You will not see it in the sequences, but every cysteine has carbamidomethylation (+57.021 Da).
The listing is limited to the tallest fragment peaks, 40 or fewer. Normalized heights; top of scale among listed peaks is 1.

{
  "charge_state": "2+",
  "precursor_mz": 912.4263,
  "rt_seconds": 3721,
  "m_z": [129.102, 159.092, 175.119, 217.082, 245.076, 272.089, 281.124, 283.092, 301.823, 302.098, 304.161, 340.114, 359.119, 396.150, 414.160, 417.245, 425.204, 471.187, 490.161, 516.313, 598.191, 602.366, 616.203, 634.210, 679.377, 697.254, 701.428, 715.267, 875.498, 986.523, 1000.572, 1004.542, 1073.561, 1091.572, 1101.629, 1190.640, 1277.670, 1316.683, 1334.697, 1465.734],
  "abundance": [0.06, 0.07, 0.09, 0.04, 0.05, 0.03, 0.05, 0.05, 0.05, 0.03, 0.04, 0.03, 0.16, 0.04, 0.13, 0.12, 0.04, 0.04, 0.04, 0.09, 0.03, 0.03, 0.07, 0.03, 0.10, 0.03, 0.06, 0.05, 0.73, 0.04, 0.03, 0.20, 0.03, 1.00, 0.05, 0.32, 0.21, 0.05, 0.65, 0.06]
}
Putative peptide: DEGGMGSVSEPVYVIER
Estimated probability: 0.99
Modified residues: none; Elemental formula: C77H122N20O29S; Calculated monoisotopic mass: 1822.8407 Da; Source protein: Ribosome biogenesis protein YTM1 (YTM1, A0A8S9A3C4); Position in protein: 422-438; Protein's organism: Sordaria macrospora
Ion assignments: y1 = 175.119; a2 = 217.082; b2 = 245.076; b3 = 302.098; y2 = 304.161; b4 = 359.119; y3 = 417.245; b5 = 490.161; y4 = 516.313; b7-H2O = 616.203; b7 = 634.210; y5 = 679.377; b8-H2O = 715.267; y7 = 875.498; y8-H2O = 986.523; y8 = 1004.542; y9-H2O = 1073.561; y9 = 1091.572; y10 = 1190.640; y11 = 1277.670; y12-H2O = 1316.683; y12 = 1334.697; y13 = 1465.734

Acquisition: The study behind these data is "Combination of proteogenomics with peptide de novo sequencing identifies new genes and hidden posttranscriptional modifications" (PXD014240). The sample material stems from Sordaria macrospora. Sample details: strain: R19027 (wild type); genotype: wild type; genome: PRJNA391581; material: mycelium; time: 7 days; medium: BMM liquid medium; method: trypsin digestion, pH 8. Enzyme used for proteolysis: trypsin.